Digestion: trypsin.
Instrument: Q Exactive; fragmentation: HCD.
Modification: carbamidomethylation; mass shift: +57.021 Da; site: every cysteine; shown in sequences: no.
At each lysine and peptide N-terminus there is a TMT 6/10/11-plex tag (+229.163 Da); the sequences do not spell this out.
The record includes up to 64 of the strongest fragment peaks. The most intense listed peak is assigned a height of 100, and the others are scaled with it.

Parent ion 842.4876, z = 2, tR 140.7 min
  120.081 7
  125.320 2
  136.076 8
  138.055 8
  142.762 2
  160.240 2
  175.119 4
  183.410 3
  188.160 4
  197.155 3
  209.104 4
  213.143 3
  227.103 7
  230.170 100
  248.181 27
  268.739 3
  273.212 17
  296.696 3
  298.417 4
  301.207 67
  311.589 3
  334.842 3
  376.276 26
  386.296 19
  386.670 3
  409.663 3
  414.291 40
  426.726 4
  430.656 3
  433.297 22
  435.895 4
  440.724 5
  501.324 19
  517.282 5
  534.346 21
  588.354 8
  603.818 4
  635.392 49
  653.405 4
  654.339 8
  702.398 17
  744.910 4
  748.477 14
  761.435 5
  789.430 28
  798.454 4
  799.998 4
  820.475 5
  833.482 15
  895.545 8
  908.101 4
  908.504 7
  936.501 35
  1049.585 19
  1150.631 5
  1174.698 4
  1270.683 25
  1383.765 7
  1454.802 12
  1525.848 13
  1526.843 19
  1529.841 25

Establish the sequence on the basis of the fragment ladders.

The precursor ion at m/z 842.4876 carries charge 2+, so its neutral mass is 1682.961 Da.

y series, C-terminal end first, starting from the mass of water plus a proton (19.018):
y1 376.276: +357.258 = K(+229.16)
y2 433.297: +57.021 = G
y3 534.346: +101.049 = T
y4 635.392: +101.046 = T
y5 748.477: +113.085 = L/I
y6 895.545: +147.068 = F
y(n) 1270.683: +375.138 = unidentified residues
y(n) 1383.765: +113.082 = L/I
End of the y ladder to MH+: 300.20 = A with the terminal +229.16

The b-ion series, read from the N-terminus, with a start of 1.007 (one proton):
b1 301.207: +300.200 = A with the terminal +229.16
b2 414.291: +113.084 = L/I
b3 501.324: +87.033 = S
b4 588.354: +87.030 = S
b5 702.398: +114.044 = N
b6 789.430: +87.032 = S
b7 936.501: +147.071 = F
b8 1049.585: +113.084 = L/I
b9 1150.631: +101.046 = T
Difference between MH+ less water and the last b ion: 515.33 = unidentified residues

The matched peptide is AISSNSFITTGK, calculated mass 1682.961 Da. The steps do not tell L from I, so the letters chosen there are not shown by the ladders.

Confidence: secure
Interpreted peaks:
- Imm-F, 120.081
- tag ion, 230.170
- a1, 273.212
- b1, 301.207
- y1, 376.276
- a2, 386.296
- b2, 414.291
- y2, 433.297
- b3, 501.324
- y3, 534.346
- b4, 588.354
- y4, 635.392
- b5, 702.398
- y5, 748.477
- a6, 761.435
- b6, 789.430
- p-H2O++, 833.482
- y6, 895.545
- a7, 908.504
- b7, 936.501
- b8, 1049.585
- b9, 1150.631
- y10, 1270.683
- y11, 1383.765